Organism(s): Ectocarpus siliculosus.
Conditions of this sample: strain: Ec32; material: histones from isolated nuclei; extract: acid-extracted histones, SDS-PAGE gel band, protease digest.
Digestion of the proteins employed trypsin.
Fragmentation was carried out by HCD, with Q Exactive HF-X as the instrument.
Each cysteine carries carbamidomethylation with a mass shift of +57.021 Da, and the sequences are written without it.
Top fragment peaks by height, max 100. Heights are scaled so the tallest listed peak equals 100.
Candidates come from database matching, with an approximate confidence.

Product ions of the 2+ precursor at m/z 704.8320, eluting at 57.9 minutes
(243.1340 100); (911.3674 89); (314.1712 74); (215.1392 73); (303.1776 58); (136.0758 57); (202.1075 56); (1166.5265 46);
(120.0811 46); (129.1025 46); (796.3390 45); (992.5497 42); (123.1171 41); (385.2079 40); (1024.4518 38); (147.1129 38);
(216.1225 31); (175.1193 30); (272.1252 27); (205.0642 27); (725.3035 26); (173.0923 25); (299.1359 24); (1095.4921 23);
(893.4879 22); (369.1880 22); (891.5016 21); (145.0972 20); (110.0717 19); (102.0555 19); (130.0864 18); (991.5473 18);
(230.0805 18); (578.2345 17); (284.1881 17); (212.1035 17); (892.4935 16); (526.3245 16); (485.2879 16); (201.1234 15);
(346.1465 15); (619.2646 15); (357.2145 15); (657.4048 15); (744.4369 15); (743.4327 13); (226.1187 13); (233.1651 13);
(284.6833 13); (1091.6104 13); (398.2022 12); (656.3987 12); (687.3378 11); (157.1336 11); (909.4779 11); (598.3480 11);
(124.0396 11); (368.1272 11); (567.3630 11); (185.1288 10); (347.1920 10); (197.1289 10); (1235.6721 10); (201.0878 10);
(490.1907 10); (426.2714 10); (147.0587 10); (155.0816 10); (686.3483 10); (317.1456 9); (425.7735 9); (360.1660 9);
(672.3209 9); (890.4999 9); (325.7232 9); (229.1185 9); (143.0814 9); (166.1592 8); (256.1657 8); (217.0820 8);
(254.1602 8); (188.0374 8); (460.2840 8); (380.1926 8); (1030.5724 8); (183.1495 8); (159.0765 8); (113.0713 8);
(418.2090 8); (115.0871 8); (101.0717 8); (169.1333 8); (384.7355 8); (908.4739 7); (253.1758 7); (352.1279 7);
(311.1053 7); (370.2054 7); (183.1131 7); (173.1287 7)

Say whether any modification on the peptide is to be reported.
No, there is none to report.

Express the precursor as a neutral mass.
Evaluating 2 × (m/z − 1.00728) gives 1407.649 Da.

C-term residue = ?
Arginine, i.e. R.

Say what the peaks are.
175.12 = y1 +R; 303.18 = y2 +Q; 418.21 = y3 +D; 578.23 = y4 +C; 725.30 = y5 +F; 796.34 = y6 +A; 911.37 = y7 +D; 1024.45 = y8 +I; 1095.49 = y9 +A; 1166.53 = y10 +A; 243.13 = b2 +IE; 314.17 = b3 +A; 385.21 = b4 +A; 215.14 = a2; 357.21 = a4; 256.17 = internal AAI; 272.13 = internal EAA; 101.07 = Q immonium; 102.06 = E immonium; 120.08 = F immonium

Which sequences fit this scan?
IEAAIDAFCDQR (very strong)

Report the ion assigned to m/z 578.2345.
m/z 578.2345 = y4; the last 4 residues (CDQR), charge 1+.